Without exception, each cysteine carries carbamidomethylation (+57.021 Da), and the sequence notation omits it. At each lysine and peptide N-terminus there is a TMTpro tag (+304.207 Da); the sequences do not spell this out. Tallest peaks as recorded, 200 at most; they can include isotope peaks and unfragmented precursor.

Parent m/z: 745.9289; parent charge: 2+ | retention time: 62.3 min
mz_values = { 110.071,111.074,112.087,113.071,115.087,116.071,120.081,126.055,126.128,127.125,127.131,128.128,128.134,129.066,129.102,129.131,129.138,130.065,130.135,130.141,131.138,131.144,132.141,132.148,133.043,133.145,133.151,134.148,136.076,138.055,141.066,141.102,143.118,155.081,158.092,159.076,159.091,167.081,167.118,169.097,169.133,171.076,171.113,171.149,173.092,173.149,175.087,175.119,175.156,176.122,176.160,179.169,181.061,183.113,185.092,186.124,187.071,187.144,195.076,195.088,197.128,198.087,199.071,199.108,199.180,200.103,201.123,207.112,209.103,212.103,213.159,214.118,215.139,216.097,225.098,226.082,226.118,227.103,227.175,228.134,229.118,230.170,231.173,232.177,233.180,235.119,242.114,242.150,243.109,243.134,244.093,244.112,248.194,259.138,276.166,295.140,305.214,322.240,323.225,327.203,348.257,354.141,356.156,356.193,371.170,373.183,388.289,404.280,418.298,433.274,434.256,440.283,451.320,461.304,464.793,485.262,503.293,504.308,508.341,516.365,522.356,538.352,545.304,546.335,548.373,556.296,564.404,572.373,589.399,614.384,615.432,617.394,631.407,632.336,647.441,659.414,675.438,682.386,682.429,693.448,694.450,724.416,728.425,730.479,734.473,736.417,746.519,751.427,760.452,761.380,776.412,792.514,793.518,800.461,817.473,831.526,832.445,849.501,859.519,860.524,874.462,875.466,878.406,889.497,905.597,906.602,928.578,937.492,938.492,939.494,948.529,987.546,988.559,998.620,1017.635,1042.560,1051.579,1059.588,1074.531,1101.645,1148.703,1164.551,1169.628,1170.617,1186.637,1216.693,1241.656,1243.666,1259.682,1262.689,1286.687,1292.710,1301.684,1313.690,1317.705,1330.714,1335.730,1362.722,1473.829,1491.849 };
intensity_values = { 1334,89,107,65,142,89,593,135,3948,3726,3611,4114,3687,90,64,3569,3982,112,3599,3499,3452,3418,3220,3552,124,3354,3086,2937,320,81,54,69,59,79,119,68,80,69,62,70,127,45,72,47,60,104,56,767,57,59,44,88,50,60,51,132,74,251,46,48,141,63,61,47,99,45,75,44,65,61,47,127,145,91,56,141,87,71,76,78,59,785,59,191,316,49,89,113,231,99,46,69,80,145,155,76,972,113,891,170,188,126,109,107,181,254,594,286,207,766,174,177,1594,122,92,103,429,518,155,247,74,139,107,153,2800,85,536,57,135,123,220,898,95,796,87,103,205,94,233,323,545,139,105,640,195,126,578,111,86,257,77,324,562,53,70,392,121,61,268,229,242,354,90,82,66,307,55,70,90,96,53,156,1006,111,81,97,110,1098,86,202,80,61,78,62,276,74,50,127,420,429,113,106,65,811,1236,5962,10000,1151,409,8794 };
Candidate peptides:
1. QAIIEELNTR 90%
PTMs: only the fixed ones
Molecular formula: C58[13C]7H112N16[15N]2O21
Monoisotopic mass: 1489.8425 Da
Mass error: +0.5 ppm
Explained intensity: 54%
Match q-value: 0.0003
Neutral mass: 1489.843 Da
Fragment assignments:
175.119 y1 +R
276.166 y2 +T
503.293 y4 +LN
632.336 y5 +E
761.380 y6 +E
874.462 y7 +I
987.546 y8 +I
433.274 b1 +Q
504.308 b2 +A
617.394 b3 +I
730.479 b4 +I
859.519 b5 +E
988.559 b6 +E
1101.645 b7 +L
158.092 y1-NH3
259.138 y2-NH3
373.183 y3-NH3
589.399 a3
831.526 a5
112.087 Imm-R-NH3
305.214 tag ion
126.128 reporter ion
127.125 reporter ion
127.131 reporter ion
128.128 reporter ion
128.134 reporter ion
129.131 reporter ion
129.138 reporter ion
130.135 reporter ion
130.141 reporter ion
131.138 reporter ion
131.144 reporter ion
132.141 reporter ion
132.148 reporter ion
133.145 reporter ion
133.151 reporter ion
134.148 reporter ion
176.122 y1 M+1
860.524 b5 M+1

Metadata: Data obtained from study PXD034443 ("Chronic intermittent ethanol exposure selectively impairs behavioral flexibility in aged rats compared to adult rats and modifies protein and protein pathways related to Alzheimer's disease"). The sample was obtained from Rattus norvegicus. Recorded for this sample: material: hippocampus; time: young adult (8 weeks old at start); tmt mix: ethanol gavage and water gavage rats; fraction: 21. Peptides were generated by digestion with trypsin. The peptides were measured on Q Exactive HF.